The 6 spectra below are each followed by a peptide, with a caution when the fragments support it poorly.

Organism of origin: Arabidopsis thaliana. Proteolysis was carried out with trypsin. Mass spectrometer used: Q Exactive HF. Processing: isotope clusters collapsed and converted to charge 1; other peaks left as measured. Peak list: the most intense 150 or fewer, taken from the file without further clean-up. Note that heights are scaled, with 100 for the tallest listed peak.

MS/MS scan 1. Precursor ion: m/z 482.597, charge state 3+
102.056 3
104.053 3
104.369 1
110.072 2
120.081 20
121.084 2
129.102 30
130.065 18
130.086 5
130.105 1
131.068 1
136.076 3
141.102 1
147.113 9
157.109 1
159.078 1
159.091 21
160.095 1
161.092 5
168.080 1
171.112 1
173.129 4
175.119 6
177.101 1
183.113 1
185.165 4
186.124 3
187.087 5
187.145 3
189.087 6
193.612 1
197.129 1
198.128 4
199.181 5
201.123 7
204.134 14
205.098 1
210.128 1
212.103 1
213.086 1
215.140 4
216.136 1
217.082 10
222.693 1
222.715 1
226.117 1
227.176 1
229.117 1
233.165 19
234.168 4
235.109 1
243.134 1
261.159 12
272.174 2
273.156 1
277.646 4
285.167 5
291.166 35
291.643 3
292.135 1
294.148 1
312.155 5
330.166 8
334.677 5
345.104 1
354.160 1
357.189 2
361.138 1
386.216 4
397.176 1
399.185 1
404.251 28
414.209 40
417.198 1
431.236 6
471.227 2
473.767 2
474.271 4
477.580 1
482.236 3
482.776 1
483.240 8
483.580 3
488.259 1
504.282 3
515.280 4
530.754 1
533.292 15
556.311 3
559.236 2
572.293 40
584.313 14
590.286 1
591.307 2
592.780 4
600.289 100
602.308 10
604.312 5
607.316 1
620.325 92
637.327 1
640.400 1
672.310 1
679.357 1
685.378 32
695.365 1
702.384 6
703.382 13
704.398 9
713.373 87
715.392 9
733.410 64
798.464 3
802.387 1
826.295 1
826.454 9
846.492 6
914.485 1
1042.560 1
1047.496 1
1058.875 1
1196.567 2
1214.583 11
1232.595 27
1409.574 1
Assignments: 147.113 y1 | 204.134 y2 | 291.166 y3 | 404.251 y4 | 533.292 y5 | 620.325 y6 | 733.410 y7 | 846.492 y8 | 285.167 b2 | 414.209 b3 | 600.289 b4 | 713.373 b5 | 357.189 b5^2 | 826.454 b6 | 129.102 y1-H2O | 130.086 y1-NH3 | 186.124 y2-H2O | 273.156 y3-H2O | 515.280 y5-H2O | 715.392 y7-H2O | 291.643 b4-H2O^2 | 292.135 b4-NH3^2 | 695.365 b5-H2O | 386.216 a3 | 572.293 a4 | 685.378 a5 | 798.464 a6 | 173.129 int. LS-CO | 183.113 int. LS-H2O | 189.087 int. SE-CO | 199.181 int. LL-CO | 201.123 int. LS | 215.140 int. EL-CO | 217.082 int. SE | 227.176 int. LL | 243.134 int. EL | 312.155 int. LSE-H2O | 330.166 int. LSE | 417.198 int. SELS | 102.056 immonium E | 159.091 immonium W | 130.105 y1-H2O M+1 | 160.095 immonium W M+1
Sequence: RQEWLLSELSGK
Reliability: 99%
Modifications: none
Calculated monoisotopic mass: 1444.7674 Da
Bonds covered: 10 of 11

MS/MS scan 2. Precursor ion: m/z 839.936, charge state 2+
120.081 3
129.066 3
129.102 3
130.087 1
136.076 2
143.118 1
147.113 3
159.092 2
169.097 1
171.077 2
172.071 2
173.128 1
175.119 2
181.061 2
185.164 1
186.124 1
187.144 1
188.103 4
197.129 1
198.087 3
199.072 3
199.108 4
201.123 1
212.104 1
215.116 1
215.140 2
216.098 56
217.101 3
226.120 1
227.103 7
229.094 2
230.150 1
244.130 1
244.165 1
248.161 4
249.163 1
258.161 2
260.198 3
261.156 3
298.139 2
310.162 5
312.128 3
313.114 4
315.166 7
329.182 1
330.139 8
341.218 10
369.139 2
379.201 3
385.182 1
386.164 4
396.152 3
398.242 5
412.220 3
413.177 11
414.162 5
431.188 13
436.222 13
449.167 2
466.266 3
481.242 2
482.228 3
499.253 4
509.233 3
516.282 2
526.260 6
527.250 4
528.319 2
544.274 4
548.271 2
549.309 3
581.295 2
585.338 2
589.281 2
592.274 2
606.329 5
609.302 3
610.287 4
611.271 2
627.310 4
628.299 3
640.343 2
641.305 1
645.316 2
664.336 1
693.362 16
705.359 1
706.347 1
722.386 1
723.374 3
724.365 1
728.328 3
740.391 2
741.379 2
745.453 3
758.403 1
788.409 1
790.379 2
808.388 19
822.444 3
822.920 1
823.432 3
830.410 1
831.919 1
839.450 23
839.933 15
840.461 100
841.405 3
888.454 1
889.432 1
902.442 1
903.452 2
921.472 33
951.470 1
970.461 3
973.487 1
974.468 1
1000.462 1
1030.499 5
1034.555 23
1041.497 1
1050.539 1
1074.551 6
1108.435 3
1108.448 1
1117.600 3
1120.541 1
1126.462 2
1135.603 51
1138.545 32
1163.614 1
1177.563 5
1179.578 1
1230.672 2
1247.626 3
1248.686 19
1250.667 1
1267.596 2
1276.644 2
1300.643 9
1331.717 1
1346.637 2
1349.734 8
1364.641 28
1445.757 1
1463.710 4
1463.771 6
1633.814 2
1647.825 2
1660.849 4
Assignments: 147.113 y1 | 248.161 y2 | 379.201 y3 | 436.222 y4 | 549.309 y5 | 606.329 y6 | 693.362 y7 | 808.388 y8 | 921.472 y9 | 1034.555 y10 | 1135.603 y11 | 1248.686 y12 | 1349.734 y13 | 1463.771 y14 | 216.098 b2 | 330.139 b3 | 431.188 b4 | 544.274 b5 | 645.316 b6 | 758.403 b7 | 129.102 y1-H2O | 130.087 y1-NH3 | 230.150 y2-H2O | 790.379 y8-H2O | 903.452 y9-H2O | 1117.600 y11-H2O | 1230.672 y12-H2O | 1331.717 y13-H2O | 1445.757 y14-H2O | 198.087 b2-H2O | 199.072 b2-NH3 | 312.128 b3-H2O | 313.114 b3-NH3 | 413.177 b4-H2O | 414.162 b4-NH3 | 526.260 b5-H2O | 527.250 b5-NH3 | 627.310 b6-H2O | 628.299 b6-NH3 | 740.391 b7-H2O | 741.379 b7-NH3 | 188.103 a2 | 839.933 p^2 | 187.144 int. TL-CO | 197.129 int. TL-H2O | 215.140 int. TL | 229.094 int. NN | 315.166 int. SGIG | 329.182 int. NTL | 217.101 b2 M+1 | 249.163 y2 M+1
Sequence: TNNTLTIIDSGIGMTK
Reliability: 98%
Modifications: none
Calculated monoisotopic mass: 1677.8607 Da
Bonds covered: 14 of 15

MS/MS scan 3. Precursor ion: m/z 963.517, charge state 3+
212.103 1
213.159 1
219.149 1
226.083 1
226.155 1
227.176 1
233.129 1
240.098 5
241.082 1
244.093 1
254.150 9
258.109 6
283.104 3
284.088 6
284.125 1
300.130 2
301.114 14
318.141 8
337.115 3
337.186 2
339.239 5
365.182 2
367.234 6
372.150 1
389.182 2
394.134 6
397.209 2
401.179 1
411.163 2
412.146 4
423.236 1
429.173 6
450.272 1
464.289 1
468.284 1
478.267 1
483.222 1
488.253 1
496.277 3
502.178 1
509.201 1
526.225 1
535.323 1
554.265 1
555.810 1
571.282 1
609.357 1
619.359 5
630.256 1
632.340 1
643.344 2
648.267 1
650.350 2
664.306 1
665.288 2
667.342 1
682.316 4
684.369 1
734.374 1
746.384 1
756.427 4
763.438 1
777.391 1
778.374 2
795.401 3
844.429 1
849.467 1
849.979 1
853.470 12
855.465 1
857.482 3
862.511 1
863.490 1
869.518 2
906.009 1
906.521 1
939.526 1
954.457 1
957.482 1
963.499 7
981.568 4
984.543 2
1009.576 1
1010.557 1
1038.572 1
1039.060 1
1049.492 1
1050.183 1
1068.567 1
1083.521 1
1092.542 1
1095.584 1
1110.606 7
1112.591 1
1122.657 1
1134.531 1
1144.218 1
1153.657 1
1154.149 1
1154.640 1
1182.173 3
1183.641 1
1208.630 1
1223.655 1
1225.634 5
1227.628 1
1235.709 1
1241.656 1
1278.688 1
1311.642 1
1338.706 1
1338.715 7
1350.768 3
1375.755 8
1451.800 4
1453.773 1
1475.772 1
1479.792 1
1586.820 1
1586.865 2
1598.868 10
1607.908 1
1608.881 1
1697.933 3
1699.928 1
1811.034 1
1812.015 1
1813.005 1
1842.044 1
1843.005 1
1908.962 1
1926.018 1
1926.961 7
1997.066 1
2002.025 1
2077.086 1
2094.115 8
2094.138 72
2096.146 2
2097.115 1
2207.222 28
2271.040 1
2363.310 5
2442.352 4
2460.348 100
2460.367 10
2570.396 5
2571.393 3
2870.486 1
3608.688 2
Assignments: 423.236 y3 | 619.359 y5 | 853.470 y7 | 981.568 y8 | 1110.606 y9 | 555.810 y9^2 | 1225.634 y10 | 1338.715 y11 | 1451.800 y12 | 1598.868 y13 | 1697.933 y14 | 849.467 y14^2 | 1811.034 y15 | 906.009 y15^2 | 2094.138 y18 | 2207.222 y19 | 1153.657 y20^2 | 2363.310 y21 | 2460.367 y22 | 301.114 b3 | 429.173 b4 | 526.225 b5 | 682.316 b7 | 795.401 b8 | 1038.572 y18-H2O^2 | 1039.060 y18-NH3^2 | 2442.352 y22-H2O | 2570.396 y23-H2O | 283.104 b3-H2O | 284.088 b3-NH3 | 411.163 b4-H2O | 412.146 b4-NH3 | 509.201 b5-NH3 | 664.306 b7-H2O | 665.288 b7-NH3 | 777.391 b8-H2O | 778.374 b8-NH3 | 401.179 a4 | 213.159 int. VI | 226.083 int. NE-H2O | 226.155 int. KP | 227.176 int. II | 240.098 int. EQ-H2O | 244.093 int. NE | 254.150 int. PGV | 258.109 int. EQ | 284.125 int. PAD | 367.234 int. PGVI | 372.150 int. NEQ | 397.209 int. IPAD | 464.289 int. PGVIP | 496.277 int. PADLV | 535.323 int. PGVIPA | 643.344 int. PADLVF | 1154.149 y20^2 M+1 | 2571.393 y23-H2O M+1
Sequence: GNEQPGVIPADLVFIIDEKPHPVFTR
Reliability: 99%
Modifications: none
Calculated monoisotopic mass: 2887.5232 Da
Bonds covered: 17 of 25

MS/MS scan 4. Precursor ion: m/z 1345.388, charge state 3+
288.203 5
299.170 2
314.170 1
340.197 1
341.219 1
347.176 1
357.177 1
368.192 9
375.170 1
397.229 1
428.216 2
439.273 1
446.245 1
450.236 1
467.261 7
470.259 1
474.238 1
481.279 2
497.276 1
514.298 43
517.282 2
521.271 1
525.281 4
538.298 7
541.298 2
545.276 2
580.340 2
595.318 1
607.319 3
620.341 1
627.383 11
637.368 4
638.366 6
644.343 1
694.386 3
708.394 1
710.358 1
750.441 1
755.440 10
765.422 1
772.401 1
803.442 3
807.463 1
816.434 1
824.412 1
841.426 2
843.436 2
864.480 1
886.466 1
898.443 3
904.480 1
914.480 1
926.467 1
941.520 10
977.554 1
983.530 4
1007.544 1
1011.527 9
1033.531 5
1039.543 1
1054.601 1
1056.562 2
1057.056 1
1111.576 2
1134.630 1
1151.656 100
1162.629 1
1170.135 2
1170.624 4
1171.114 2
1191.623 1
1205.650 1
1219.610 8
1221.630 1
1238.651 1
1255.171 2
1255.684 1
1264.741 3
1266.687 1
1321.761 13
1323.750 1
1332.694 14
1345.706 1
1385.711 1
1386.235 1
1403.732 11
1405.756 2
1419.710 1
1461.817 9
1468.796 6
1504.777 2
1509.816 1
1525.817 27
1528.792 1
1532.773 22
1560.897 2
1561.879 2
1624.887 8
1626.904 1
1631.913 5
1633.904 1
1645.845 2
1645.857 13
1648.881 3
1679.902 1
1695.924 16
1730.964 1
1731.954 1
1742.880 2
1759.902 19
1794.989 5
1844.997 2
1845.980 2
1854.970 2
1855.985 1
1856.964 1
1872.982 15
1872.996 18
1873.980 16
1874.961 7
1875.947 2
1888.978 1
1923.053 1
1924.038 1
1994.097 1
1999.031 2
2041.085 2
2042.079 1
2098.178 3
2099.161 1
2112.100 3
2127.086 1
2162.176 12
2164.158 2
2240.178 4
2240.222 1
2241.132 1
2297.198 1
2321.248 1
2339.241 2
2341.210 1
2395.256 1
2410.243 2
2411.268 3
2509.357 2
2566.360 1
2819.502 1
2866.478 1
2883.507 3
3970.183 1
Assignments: 288.203 y2 | 514.298 y4 | 627.383 y5 | 755.440 y6 | 941.520 y7 | 1054.601 y8 | 1151.656 y9 | 1264.741 y10 | 1321.761 y11 | 1468.796 y12 | 1525.817 y13 | 1624.887 y14 | 1695.924 y15 | 1794.989 y16 | 1923.053 y17 | 1994.097 y18 | 2162.176 y20 | 341.219 b3 | 470.259 b4 | 607.319 b5 | 803.442 b7 | 904.480 b8 | 1033.531 b9 | 1219.610 b10 | 1332.694 b11 | 1403.732 b12 | 1532.773 b13 | 1645.857 b14 | 1759.902 b15 | 1872.982 b16 | 2041.085 b18 | 2112.100 b19 | 1056.562 b19^2 | 2240.178 b20 | 2339.241 b21 | 1205.650 b22^2 | 2509.357 b23 | 1255.171 b23^2 | 2566.360 b24 | 1385.711 b26^2 | 2883.507 b27 | 497.276 y4-NH3 | 1134.630 y9-NH3 | 1461.817 y13-CH4SO | 1560.897 y14-CH4SO | 2098.178 y20-CH4SO | 1742.880 b15-NH3 | 1854.970 b16-H2O | 1111.576 b20-H2O^2 | 2819.502 b27-CH4SO | 2866.478 b27-NH3 | 1191.623 a10 | 1504.777 a13 | 1844.997 a16 | 299.170 int. AQV | 314.170 int. IAE | 357.177 int. QVE | 368.192 int. PAAQ | 375.170 int. AVGM[Oxidation] | 428.216 int. AEIN | 467.261 int. PAAQV | 525.281 int. PLWQ | 538.298 int. PAAQVA | 638.366 int. PLWQI | 1057.056 b19^2 M+1 | 1255.684 b23^2 M+1 | 1855.985 b16-H2O M+1 | 1873.980 b16 M+1 | 2042.079 b18 M+1
Sequence: LQVEHPVTEWIAEINLPAAQVAVGM[Oxidation]GIPLWQIPEIR
Reliability: 50%
Also possible: LQVEHPVTEWIAEINLPAAQVAVGM[Oxidation]GIPLWQIPELR, 50%
The I/L forms fit the peaks equally well.

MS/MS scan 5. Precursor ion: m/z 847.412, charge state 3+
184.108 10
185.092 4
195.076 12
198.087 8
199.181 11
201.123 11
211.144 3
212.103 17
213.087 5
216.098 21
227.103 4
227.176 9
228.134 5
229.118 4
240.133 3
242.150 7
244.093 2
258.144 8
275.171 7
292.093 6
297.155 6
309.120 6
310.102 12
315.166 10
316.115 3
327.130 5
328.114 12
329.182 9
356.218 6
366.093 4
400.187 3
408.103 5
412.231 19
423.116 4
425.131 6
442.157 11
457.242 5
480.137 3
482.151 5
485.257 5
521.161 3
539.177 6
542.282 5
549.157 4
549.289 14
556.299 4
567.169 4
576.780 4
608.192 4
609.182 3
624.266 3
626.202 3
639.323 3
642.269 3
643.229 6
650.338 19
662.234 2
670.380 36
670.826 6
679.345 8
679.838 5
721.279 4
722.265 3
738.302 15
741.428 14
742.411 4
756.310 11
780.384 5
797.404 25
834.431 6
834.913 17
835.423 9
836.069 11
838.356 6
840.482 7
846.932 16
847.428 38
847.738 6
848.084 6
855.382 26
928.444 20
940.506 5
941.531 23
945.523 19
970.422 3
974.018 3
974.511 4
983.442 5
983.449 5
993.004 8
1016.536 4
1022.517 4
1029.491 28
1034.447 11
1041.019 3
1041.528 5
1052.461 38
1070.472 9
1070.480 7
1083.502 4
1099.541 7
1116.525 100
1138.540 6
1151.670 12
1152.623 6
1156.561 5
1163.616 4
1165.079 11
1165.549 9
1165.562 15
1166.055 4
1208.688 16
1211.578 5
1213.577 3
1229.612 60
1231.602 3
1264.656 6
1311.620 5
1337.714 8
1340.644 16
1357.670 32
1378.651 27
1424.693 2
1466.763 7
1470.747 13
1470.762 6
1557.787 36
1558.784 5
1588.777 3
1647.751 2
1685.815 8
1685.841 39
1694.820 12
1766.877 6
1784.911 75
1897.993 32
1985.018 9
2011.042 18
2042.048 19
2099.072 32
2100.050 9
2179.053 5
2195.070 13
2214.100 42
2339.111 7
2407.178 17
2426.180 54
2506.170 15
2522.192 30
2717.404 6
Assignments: 275.171 y2 | 412.231 y3 | 549.289 y4 | 650.338 y5 | 797.404 y6 | 928.444 y7 | 1029.491 y8 | 1116.525 y9 | 1229.612 y10 | 1357.670 y11 | 679.345 y11^2 | 1470.747 y12 | 1557.787 y13 | 1685.841 y14 | 1784.911 y15 | 1897.993 y16 | 1985.018 y17 | 2042.048 y18 | 2099.072 y19 | 2214.100 y20 | 1165.079 y21^2 | 2426.180 y22 | 212.103 b2 | 327.130 b3 | 442.157 b4 | 643.229 b7 | 756.310 b8 | 855.382 b9 | 983.442 b10 | 1070.472 b11 | 1311.620 b13 | 1424.693 b14 | 258.144 y2-NH3 | 780.384 y6-NH3 | 1340.644 y11-NH3 | 670.826 y11-NH3^2 | 834.913 y14-NH3^2 | 940.506 y16-H2O^2 | 1041.528 y19-NH3^2 | 1156.561 y21-NH3^2 | 195.076 b2-NH3 | 309.120 b3-H2O | 310.102 b3-NH3 | 425.131 b4-NH3 | 482.151 b5-NH3 | 539.177 b6-NH3 | 626.202 b7-NH3 | 738.302 b8-H2O | 838.356 b9-NH3 | 1052.461 b11-H2O | 1165.549 b12-H2O | 184.108 a2 | 185.092 int. PD-CO | 198.087 int. QS-H2O | 201.123 int. SI | 213.087 int. PD | 216.098 int. QS | 228.134 int. VQ | 242.150 int. LQ | 297.155 int. VQS-H2O | 315.166 int. VQS | 328.114 int. PDD | 329.182 int. QSL | 457.242 int. QSLQ | 1558.784 y13 M+1
Sequence: NPDDGGSIVQSLQISTMFTHHQK
Reliability: 99%
Modifications: none
Calculated monoisotopic mass: 2539.2125 Da
Bonds covered: 21 of 22

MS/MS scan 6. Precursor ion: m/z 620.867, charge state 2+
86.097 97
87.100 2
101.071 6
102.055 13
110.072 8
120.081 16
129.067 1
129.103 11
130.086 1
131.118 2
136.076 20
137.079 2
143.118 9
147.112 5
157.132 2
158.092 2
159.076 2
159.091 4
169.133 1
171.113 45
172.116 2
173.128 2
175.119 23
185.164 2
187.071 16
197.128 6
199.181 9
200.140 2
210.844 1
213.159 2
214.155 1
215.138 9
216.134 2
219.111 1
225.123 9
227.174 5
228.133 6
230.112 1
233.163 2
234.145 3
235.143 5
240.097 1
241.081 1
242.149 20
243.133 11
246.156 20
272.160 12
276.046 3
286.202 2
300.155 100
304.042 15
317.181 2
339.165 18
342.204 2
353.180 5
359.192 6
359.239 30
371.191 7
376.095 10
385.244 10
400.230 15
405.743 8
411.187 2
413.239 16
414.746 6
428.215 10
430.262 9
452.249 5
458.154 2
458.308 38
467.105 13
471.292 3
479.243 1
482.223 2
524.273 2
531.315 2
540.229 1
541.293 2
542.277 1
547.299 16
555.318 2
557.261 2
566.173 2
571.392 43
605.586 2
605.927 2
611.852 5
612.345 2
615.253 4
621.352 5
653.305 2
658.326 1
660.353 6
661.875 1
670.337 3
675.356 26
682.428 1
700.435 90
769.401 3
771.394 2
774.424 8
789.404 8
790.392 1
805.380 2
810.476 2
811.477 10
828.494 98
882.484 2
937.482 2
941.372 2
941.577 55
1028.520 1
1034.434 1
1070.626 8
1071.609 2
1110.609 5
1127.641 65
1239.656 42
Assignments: 175.119 y1 | 246.156 y2 | 359.239 y3 | 458.308 y4 | 571.392 y5 | 286.202 y5^2 | 700.435 y6 | 828.494 y7 | 414.746 y7^2 | 941.577 y8 | 471.292 y8^2 | 1070.626 y9 | 1127.641 y10 | 171.113 b2 | 300.155 b3 | 413.239 b4 | 541.293 b5 | 670.337 b6 | 882.484 b8 | 158.092 y1-NH3 | 682.428 y6-H2O | 342.204 y6-NH3^2 | 810.476 y7-H2O | 405.743 y7-H2O^2 | 1110.609 y10-NH3 | 555.318 y10-H2O^2 | 524.273 b5-NH3 | 143.118 a2 | 272.160 a3 | 385.244 a4 | 159.076 int. GE-CO | 185.164 int. LV-CO | 187.071 int. GE | 213.159 int. LV | 214.155 int. LQ-CO | 215.138 int. EL-CO | 225.123 int. EL-H2O | 242.149 int. LQ | 243.133 int. EL | 353.180 int. ELQ-H2O | 371.191 int. ELQ | 428.215 int. GELQ | 86.097 immonium L/I | 101.071 immonium Q | 102.055 immonium E | 87.100 immonium L/I M+1 | 172.116 b2 M+1
Sequence: IGELQELVIAR
Reliability: 99%
Modifications: none
Calculated monoisotopic mass: 1239.7187 Da
Bonds covered: 10 of 10